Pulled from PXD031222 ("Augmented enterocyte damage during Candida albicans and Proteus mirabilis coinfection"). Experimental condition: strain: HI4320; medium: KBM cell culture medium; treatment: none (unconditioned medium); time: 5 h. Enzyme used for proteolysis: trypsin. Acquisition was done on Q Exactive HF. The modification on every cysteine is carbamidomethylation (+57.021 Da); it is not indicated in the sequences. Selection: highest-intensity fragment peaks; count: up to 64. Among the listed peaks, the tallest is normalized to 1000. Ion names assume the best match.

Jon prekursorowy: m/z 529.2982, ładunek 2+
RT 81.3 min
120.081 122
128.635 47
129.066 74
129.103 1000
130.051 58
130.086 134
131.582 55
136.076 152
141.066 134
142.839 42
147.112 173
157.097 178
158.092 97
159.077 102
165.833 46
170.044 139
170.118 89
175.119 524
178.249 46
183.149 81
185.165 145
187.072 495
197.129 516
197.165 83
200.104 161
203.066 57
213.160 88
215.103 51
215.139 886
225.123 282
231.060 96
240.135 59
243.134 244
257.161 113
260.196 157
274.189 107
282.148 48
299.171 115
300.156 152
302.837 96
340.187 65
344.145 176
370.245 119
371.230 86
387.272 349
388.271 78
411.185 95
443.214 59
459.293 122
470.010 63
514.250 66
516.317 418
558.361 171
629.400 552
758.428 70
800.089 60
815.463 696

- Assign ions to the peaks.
  - y(1)+ +R, 175.119
- y(2)+ +V, 274.189
- y(3)+ +L, 387.272
- y(4)+ +E, 516.317
- y(5)+ +L, 629.400
- y(7)+ +GE, 815.463
- b(2)+ +EL, 243.134
- b(3)+ +G, 300.156
- y(1)-NH3+, 158.092
- y(2)-NH3+, 257.161
- y(3)-NH3+, 370.245
- b(2)-H2O+, 225.123
- b(3)-H2O+, 282.148
- b(4)-H2O+, 411.185
- a(2)+, 215.139
- GE-CO internal, 159.077
- LV-CO internal, 185.165
- GE internal, 187.072
- LV internal, 213.160

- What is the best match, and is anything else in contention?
  1. ELGELELVR, 99%

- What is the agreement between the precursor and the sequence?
  The theoretical m/z is 529.2980, which gives an error of +0.3 ppm.